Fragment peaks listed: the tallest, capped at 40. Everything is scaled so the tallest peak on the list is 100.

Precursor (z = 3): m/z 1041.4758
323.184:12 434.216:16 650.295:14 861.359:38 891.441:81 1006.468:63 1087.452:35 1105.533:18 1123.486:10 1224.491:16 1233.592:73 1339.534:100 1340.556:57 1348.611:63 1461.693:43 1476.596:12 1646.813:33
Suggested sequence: TDEERTEPEHDHGKIDQVDLQSEMQR
Confidence: 99%
Mods: none
Share of listed intensity explained: 90%
Backbone bonds with an ion: 13 of 25
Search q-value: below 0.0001
Precursor neutral mass: 3121.406 Da
Assignments:
323.184,int HGK
434.216,y3
650.295,y5
861.359,b7
891.441,y7
1006.468,y8
1087.452,b9
1105.533,y9
1224.491,b10
1233.592,y10
1339.534,b11
1348.611,y11
1461.693,y12
1476.596,b12
1646.813,y14

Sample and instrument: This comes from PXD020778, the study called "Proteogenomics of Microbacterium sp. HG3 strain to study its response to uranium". Organism of origin: Microbacterium sp. Sample details: strain: HG3. The digest was prepared with trypsin. Instrument = Q Exactive HF.